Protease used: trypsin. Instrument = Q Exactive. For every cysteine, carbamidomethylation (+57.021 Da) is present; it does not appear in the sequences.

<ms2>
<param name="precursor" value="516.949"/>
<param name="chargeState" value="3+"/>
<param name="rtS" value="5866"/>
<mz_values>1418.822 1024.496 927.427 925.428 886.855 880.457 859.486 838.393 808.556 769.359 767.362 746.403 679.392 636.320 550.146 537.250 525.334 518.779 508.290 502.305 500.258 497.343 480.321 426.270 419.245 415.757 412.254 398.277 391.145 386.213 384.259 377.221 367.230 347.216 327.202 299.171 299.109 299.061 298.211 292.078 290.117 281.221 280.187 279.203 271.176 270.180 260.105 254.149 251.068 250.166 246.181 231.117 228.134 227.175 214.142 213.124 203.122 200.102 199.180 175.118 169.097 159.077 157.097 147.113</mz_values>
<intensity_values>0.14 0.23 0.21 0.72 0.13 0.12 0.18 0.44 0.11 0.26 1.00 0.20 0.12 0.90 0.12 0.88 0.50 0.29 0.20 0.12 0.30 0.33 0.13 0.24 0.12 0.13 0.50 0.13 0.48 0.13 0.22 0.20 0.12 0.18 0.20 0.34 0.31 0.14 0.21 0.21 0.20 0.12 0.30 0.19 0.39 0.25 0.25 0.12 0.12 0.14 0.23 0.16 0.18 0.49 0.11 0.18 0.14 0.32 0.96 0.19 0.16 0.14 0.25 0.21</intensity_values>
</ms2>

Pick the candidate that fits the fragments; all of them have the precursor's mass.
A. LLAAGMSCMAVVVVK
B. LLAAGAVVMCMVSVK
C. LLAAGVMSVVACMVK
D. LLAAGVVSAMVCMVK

D, LLAAGVVSAMVCMVK. b and y ion matches: 5 for A, 5 for B, 9 for C and 13 for D.

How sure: 99%
Ion assignments:
m/z 767.36: y6
m/z 199.18: a2
m/z 636.32: y5
m/z 537.25: y4
m/z 925.43: y8
m/z 525.33: b6
m/z 227.18: b2
m/z 391.15: internal-MVC
m/z 838.39: y7
m/z 299.17: internal-AAGV
m/z 497.34: a6
m/z 200.10: internal-AAG
m/z 260.11: internal-VC
m/z 157.10: internal-GV
m/z 426.27: b5
m/z 246.18: y2
m/z 1024.50: y9
m/z 147.11: y1
m/z 292.08: internal-CM
m/z 298.21: b3
m/z 290.12: internal-SAM
m/z 327.20: internal-AGVV
m/z 377.22: y3
m/z 228.13: internal-AGV
m/z 231.12: internal-MV
m/z 203.12: internal-MV-CO
m/z 159.08: internal-SA
m/z 398.28: a5